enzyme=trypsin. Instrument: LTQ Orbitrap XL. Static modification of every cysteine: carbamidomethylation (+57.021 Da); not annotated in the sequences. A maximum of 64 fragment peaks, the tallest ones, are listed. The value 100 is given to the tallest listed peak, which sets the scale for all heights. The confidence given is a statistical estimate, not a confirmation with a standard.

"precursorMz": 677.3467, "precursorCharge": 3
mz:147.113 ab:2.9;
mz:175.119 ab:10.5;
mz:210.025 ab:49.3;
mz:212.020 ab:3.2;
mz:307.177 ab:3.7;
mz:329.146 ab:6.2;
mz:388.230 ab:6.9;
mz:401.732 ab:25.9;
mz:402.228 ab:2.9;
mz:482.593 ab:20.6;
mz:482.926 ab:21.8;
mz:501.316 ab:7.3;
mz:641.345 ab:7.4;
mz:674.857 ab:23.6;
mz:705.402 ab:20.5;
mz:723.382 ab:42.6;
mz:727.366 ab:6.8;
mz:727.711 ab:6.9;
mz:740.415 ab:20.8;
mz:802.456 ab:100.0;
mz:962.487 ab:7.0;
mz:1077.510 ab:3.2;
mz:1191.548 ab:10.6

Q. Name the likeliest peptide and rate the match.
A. MGKNPIVVNDCPGFLVNR
ID confidence: secure, 99%

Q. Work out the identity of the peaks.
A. {"175.119": "y1", "329.146": "internal VND", "388.230": "y3", "401.732": "y7²⁺", "501.316": "y4", "641.345": "b6", "705.402": "y6", "723.382": "b7-NH3", "740.415": "b7", "802.456": "y7", "962.487": "y8", "1077.510": "y9", "1191.548": "y10"}

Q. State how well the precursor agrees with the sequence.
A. Error in ppm: -2.7 (calculated m/z 677.3485).

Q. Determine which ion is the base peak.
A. m/z 802.456 is identified as y7, representing the last 7 residues (PGFLVNR), charge 1+.

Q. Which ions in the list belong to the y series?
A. y1, y3, y4, y6, y7, y8, y9 and y10.

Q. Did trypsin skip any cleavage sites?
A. The peptide has 1, after K3.